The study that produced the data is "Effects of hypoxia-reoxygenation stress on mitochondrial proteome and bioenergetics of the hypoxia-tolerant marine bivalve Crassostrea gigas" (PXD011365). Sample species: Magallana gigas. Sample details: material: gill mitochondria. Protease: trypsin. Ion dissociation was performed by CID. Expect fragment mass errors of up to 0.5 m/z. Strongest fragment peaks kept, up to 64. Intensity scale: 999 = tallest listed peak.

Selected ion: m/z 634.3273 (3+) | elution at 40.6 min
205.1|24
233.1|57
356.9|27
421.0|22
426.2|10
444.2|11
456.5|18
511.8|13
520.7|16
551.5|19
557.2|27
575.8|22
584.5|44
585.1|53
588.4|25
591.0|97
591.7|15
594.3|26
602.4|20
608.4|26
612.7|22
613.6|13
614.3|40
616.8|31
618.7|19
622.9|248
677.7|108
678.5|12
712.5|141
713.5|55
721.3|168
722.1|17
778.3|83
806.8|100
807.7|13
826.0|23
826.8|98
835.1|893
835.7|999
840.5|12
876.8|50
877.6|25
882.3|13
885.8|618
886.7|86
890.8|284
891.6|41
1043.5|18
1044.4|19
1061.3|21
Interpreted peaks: y15²⁺ at 835.1 | y16²⁺ at 885.8 | y12²⁺ at 721.3 | y6 at 712.5 | y11²⁺ at 677.7 | y14²⁺ at 806.8 | y15-NH3²⁺ at 826.8 | y16³⁺ at 591.0 | y13²⁺ at 778.3 | b2 at 233.1 | y6 iso1 at 713.5 | y10²⁺ at 584.5 | y6²⁺ at 356.9 | y15³⁺ at 557.2 | a2 at 205.1 | y15-H2O²⁺ at 826.0 | y7²⁺ at 421.0 | b10 at 1061.3
Best candidate: MTGGNSWQQAKPVEIVR [very strong, 99%]
Modifications: none; Formula: C82H133N25O25S; Precursor mass error: -1.3 ppm; Neutral mass: 1899.960 Da; Order not fixed by the main ion series: Q8-A10, P12-R17